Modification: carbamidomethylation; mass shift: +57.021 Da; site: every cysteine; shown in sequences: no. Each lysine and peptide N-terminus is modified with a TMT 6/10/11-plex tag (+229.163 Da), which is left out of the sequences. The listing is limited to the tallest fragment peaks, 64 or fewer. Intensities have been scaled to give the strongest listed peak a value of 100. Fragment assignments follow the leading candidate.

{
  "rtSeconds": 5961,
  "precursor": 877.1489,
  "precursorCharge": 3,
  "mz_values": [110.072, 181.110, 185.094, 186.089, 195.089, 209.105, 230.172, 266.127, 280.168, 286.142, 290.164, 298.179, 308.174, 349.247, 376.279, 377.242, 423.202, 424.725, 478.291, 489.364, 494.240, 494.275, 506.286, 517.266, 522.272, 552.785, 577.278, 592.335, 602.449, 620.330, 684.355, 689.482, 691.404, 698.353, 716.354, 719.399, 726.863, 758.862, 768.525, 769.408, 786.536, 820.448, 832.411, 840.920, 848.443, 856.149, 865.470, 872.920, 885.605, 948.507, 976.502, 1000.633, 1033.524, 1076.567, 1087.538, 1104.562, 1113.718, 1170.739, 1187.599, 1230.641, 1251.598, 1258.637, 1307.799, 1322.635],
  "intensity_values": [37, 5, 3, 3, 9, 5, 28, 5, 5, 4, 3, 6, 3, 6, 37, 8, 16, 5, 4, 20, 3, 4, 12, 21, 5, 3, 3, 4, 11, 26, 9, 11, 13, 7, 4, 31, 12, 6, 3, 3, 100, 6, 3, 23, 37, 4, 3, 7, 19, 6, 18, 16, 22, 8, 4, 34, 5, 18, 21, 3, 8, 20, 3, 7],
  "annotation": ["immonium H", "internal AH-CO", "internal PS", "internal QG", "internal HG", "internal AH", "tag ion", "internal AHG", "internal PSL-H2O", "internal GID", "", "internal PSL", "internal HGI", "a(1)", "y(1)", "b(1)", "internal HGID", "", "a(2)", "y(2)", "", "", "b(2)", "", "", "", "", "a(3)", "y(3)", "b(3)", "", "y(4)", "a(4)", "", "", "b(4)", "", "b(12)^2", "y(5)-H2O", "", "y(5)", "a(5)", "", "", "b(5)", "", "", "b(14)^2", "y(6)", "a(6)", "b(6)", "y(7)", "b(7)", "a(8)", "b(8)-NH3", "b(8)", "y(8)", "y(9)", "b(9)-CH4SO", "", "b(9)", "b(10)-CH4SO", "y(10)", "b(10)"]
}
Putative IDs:
1) FENVEQGAM[Oxidation]AHGIDVPSLIK: confident, 99%
Mods: oxidation on M9 | Formula: C111[13C]8H191N27[15N]2O35S | Bond coverage: 19 of 19 | Protein: DUF1858 domain-containing protein (Dhaf_1071, B8FZQ7) | Protein positions: 37-56 | Taxon: Desulfitobacterium hafniense | Precursor neutral mass: 2628.425 Da

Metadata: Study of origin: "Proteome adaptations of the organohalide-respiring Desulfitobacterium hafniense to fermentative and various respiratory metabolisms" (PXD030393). The sample was obtained from Desulfitobacterium hafniense DCB-2. Experimental condition: strain: DCB-2; material: cells; extract: OFF-Gel peptide fraction; fraction: 02. The peptides result from digestion with trypsin. The instrument in this experiment was Orbitrap Fusion Lumos; ions were fragmented by HCD.